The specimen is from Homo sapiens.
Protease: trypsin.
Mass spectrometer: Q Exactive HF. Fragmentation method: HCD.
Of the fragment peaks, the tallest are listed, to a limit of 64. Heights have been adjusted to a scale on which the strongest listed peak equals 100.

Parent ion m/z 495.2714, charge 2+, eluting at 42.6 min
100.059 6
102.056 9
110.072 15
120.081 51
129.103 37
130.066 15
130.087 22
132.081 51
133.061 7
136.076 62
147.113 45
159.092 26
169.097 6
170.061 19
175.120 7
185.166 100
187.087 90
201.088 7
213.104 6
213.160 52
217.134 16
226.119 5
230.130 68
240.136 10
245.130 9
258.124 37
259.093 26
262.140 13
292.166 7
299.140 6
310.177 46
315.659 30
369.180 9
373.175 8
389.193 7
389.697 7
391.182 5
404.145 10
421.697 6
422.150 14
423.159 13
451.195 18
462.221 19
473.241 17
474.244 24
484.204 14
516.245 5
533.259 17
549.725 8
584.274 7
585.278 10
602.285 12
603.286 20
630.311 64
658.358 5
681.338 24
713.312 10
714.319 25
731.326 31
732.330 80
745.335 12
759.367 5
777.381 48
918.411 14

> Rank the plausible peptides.
VIFPAAEDK
Conf.: 0.99
Could also be: none

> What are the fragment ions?
mz,ion
102.056,immonium E
120.081,immonium F
129.103,y1-H2O
130.087,y1-NH3
147.113,y1
185.166,a2
213.160,b2
240.136,int(PAA)
258.124,y5-H2O++
262.140,y2
315.659,y6++
369.180,int(PAAE)
373.175,y3-H2O
389.193,y7++
391.182,y3
462.221,y4
484.204,int(PAAED)
533.259,y5
630.311,y6
759.367,y7-H2O
777.381,y7

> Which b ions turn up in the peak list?
b2.